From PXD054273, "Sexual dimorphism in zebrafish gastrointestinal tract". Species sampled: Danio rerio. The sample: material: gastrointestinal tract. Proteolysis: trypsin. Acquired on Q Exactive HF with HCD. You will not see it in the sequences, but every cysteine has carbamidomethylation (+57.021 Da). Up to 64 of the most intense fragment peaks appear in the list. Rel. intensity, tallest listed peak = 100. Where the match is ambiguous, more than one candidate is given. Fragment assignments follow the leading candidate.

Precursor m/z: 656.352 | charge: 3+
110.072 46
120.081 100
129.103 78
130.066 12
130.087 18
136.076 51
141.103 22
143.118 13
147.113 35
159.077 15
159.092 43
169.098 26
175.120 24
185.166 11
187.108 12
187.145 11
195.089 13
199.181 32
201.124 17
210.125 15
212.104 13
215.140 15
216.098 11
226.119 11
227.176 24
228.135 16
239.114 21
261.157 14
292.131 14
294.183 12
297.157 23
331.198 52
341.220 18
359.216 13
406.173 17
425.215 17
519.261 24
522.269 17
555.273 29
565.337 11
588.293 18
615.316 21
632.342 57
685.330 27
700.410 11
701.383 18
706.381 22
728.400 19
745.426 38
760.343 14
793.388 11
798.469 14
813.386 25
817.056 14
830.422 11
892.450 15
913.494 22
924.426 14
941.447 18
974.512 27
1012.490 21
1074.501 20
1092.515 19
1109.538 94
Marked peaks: 120.081 -> immonium F, 1109.538 -> y9, 129.103 -> y1-H2O, 632.342 -> b5, 136.076 -> immonium Y, 745.426 -> b6, 147.113 -> y1, 199.181 -> a2, 555.273 -> y9 2+, 685.330 -> y5, 169.098 -> internal PA, 813.386 -> y6, 227.176 -> b2, 519.261 -> internal LYQN, 297.157 -> internal PAQ, 141.103 -> internal PA-CO, 615.316 -> b5-NH3, 1012.490 -> y8, 728.400 -> b6-NH3, 1092.515 -> y9-NH3, 941.447 -> y7, 130.087 -> y1-NH3, 341.220 -> internal NII, 406.173 -> internal YQN, 425.215 -> internal PAQQ, 522.269 -> y4, 228.135 -> internal NI, 261.157 -> y2, 292.131 -> internal YQ, 924.426 -> y7-NH3
Potential peptides:
1. ILYQNIIPAQQYNFNK - confident, 99%
Explained intensity: 61%
Bond coverage: 11 of 15
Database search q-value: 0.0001
Organism: Danio rerio